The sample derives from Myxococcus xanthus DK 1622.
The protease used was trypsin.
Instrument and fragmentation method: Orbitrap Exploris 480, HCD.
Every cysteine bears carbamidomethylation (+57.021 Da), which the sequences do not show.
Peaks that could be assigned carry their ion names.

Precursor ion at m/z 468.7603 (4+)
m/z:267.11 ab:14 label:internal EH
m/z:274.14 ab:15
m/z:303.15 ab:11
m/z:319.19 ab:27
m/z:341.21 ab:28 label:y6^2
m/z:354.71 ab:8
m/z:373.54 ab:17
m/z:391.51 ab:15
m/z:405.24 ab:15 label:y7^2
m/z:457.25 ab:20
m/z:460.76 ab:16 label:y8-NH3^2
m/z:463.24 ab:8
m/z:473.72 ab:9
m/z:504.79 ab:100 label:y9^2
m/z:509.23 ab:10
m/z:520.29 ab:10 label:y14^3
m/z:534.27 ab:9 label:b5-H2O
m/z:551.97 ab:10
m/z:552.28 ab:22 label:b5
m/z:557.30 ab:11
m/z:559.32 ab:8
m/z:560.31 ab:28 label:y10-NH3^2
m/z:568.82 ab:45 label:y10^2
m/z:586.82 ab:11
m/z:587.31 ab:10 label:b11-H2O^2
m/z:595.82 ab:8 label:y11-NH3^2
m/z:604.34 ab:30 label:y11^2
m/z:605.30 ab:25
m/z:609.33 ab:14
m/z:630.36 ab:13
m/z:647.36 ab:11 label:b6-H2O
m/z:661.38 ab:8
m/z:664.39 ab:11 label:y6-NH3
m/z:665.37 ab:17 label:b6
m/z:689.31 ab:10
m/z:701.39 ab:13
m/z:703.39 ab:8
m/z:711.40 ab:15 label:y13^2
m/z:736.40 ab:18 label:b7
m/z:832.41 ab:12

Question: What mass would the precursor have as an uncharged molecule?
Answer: With 1.00728 as the proton mass, (m/z − 1.00728) × 4 = 1871.012 Da.

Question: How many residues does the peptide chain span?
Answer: Residue count: 17.

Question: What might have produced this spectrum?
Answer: ALEHTLAQAQQPGRPVR (prob. 99%)

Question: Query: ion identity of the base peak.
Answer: Peak at m/z 504.79, assigned y9^2: the last 9 residues (AQQPGRPVR), charge 2+.

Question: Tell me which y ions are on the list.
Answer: y6, y7, y9, y10, y11, y13 and y14.

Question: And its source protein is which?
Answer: Thioesterase-like protein (MXAN_0761, Q1DE96), residues 45 to 61.

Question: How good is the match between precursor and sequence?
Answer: The error is -0.3 ppm, given a calculated m/z of 468.7604.